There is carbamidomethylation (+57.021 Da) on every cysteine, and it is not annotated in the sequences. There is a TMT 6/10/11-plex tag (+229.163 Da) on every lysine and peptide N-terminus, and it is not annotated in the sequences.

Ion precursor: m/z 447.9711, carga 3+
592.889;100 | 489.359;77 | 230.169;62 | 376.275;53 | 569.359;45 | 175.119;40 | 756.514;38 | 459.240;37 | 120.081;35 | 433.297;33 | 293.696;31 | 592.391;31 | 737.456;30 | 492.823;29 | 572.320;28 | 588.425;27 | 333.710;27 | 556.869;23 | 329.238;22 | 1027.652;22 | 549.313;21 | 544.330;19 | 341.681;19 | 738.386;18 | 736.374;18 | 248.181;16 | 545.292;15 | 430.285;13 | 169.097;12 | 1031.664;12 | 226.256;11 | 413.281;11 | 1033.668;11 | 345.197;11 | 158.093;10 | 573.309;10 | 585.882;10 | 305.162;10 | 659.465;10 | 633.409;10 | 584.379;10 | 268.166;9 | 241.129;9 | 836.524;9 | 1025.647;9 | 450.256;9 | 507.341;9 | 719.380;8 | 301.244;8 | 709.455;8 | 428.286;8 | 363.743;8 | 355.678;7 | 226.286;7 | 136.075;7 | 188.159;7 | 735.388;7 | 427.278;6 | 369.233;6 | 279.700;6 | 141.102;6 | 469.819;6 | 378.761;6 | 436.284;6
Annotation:
- y2, 489.359
- tag ion, 230.169
- y1, 376.275
- b3-NH3, 569.359
- y5, 756.514
- b3²⁺, 293.696
- b5-NH3, 737.456
- y3, 588.425
- b4-NH3²⁺, 333.710
- b1, 329.238
- b2, 430.285
- y4, 659.465
- internal PAV, 268.166
- b6-NH3, 836.524
- y7²⁺, 507.341
- a1, 301.244
- b6²⁺, 427.278
- b5-NH3²⁺, 369.233
- y5²⁺, 378.761
Candidates:
1. VTRPAVLK, 99%
Elemental formula: C56[13C]8H114N14[15N]2O14
Precursor error: +0.4 ppm
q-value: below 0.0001

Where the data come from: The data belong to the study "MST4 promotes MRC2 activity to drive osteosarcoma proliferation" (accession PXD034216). Biological source: Homo sapiens. Conditions of this sample: strain: SaOS-2; material: osteosarcoma cells; tmt mix: MST4 overexpression and empty vector control, three replicates each. Protease for the digest: trypsin. Peptides were fragmented with HCD and the spectra were recorded on Orbitrap Fusion.